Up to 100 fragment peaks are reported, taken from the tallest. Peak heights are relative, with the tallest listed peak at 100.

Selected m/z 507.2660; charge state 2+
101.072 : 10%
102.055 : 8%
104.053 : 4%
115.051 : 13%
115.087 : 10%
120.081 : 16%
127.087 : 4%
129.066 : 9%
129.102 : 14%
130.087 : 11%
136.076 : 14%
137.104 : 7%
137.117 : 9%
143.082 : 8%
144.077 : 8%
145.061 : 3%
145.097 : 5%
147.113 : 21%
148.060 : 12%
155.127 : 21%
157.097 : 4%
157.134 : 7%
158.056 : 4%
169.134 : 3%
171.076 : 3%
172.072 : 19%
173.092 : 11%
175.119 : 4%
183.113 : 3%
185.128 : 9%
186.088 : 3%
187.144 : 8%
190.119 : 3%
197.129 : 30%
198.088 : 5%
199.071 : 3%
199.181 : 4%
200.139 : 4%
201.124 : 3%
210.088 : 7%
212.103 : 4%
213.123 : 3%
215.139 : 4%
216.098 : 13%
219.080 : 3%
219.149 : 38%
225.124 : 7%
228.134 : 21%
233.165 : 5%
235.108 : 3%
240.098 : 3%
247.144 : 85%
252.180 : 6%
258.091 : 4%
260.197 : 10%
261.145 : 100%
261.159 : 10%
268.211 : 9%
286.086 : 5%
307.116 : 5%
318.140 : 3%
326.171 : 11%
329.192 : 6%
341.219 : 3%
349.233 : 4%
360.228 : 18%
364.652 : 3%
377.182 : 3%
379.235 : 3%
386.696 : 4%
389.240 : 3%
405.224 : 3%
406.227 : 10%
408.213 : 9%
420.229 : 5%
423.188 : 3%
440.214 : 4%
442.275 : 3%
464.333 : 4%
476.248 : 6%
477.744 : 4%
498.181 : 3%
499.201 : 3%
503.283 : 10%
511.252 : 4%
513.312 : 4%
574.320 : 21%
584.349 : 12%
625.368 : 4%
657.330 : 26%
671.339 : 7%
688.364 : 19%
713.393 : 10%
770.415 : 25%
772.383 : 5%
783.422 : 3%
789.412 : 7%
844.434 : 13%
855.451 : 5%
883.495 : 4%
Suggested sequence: [-17.0265]-QITNANELK
Posterior probability: 0.99
Alternatives: nothing close
Mods: cyclisation to pyroglutamate on the N-terminus | Formula: C43H72N12O16 | Calculated monoisotopic mass: 1012.5189 Da | Precursor error: -1.5 ppm | Bonds covered: 7 of 8 | Observed mass: 1012.517 Da | Order not shown by the fragments: Q1-I2
Annotated peaks: 197.13 = a2, 574.32 = y5, 147.11 = y1, 688.36 = y6, 129.10 = y1-H2O, 130.09 = y1-NH3, 326.17 = b3, 101.07 = Q immonium, 503.28 = y4, 260.20 = y2, 102.06 = E immonium, 789.41 = y7, 225.12 = b2, 671.34 = y6-NH3, 772.38 = y7-NH3, 440.21 = b4, 386.70 = y7-NH3^2, 511.25 = b5, 389.24 = y3, 423.19 = b4-NH3

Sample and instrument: Organism of origin: Homo sapiens. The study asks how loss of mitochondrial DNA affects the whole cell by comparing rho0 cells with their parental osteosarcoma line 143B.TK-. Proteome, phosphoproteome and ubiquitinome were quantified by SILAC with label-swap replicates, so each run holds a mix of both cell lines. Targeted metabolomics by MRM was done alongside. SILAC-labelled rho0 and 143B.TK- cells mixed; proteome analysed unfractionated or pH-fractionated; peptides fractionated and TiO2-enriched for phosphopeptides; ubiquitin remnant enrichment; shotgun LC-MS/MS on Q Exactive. The peptides come from proteins digested with trypsin. Method used for fragmentation: HCD.